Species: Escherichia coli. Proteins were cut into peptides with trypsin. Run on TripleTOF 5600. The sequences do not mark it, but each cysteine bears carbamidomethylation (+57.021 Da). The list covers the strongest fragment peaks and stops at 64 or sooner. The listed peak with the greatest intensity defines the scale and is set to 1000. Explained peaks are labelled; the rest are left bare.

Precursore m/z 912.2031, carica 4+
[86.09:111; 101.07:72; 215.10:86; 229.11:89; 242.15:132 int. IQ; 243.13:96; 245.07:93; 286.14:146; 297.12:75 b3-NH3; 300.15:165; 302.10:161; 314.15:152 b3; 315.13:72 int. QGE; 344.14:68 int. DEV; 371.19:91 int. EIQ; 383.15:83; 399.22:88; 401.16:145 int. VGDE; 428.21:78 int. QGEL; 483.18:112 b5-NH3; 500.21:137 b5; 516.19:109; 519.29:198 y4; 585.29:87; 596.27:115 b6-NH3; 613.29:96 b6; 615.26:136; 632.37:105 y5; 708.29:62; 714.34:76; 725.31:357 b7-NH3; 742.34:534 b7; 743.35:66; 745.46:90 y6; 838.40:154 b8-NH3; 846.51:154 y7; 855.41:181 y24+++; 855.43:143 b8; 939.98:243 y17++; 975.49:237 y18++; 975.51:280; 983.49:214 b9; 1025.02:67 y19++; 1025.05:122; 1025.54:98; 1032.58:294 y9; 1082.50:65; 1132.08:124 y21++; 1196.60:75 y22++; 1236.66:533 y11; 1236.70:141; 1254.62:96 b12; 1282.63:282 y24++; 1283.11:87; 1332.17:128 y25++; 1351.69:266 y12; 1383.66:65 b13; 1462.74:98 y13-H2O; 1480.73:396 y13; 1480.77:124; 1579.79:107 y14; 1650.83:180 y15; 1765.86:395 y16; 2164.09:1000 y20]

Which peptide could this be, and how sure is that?
NAQGELEIQVGDEVDVALDAVEDGFGETLLSREK
Confidence: 99%

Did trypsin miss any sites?
Yes: after R32 (1 in all).

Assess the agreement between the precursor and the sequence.
The calculated m/z comes out at 912.1996, for an error of +3.8 ppm.

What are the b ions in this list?
b3, b5, b6, b7, b8, b9, b12 and b13.